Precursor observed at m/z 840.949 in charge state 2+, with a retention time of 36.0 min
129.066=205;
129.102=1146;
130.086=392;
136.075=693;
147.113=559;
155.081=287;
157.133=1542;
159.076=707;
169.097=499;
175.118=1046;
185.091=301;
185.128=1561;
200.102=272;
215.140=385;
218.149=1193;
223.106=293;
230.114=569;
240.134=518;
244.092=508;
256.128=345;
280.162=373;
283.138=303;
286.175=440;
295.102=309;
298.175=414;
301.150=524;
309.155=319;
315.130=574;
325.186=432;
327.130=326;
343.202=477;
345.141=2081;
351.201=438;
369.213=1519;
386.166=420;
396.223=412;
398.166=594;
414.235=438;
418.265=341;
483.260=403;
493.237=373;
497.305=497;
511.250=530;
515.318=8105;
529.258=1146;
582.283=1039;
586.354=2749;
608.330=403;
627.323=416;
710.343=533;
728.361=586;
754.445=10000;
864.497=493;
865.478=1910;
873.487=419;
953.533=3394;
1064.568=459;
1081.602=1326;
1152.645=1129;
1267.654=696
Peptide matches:
1. ALTGADAQAQPAAPSLAK | very high, 99%
Modified residues: none
Molecular formula: C72H121N21O25
Calculated mass: 1679.8842 Da
Share of listed intensity explained: 88%
Protein: Uncharacterized protein (PANT1444_LOCUS16520, A0A7S0F2W7)
Protein's organism: Phaeocystis antarctica
Stretches of unproven order: A1-L2, A9-Q10, P11-A12, S15-L16
Annotated peaks: 147.113 y1 +K, 218.149 y2 +A, 418.265 y4 +SL, 515.318 y5 +P, 586.354 y6 +A, 754.445 y8 +PA, 953.533 y10 +AQ, 1081.602 y11 +Q, 1152.645 y12 +A, 1267.654 y13 +D, 185.128 b2 +AL, 286.175 b3 +T, 343.202 b4 +G, 414.235 b5 +A, 529.258 b6 +D, 728.361 b8 +AQ, 129.102 y1-H2O, 130.086 y1-NH3, 497.305 y5-H2O, 864.497 y9-H2O, 865.478 y9-NH3, 1064.568 y11-NH3, 325.186 b4-H2O, 396.223 b5-H2O, 511.250 b6-H2O, 582.283 b7-H2O, 710.343 b8-H2O, 157.133 a2, 129.066 int(GA), 159.076 int(TG), 169.097 int(PA), 185.091 int(PS), 200.102 int(AQ), 215.140 int(LT), 230.114 int(TGA), 240.134 int(PAA), 244.092 int(GAD), 256.128 int(APS), 298.175 int(PSL), 315.130 int(DAQ), 345.141 int(TGAD), 369.213 int(APSL), 386.166 int(ADAQ)

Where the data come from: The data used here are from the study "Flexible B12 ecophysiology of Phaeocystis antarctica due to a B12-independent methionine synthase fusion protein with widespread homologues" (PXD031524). Biological source: Phaeocystis antarctica. Protein digestion was performed with trypsin. Spectra were acquired on Q Exactive.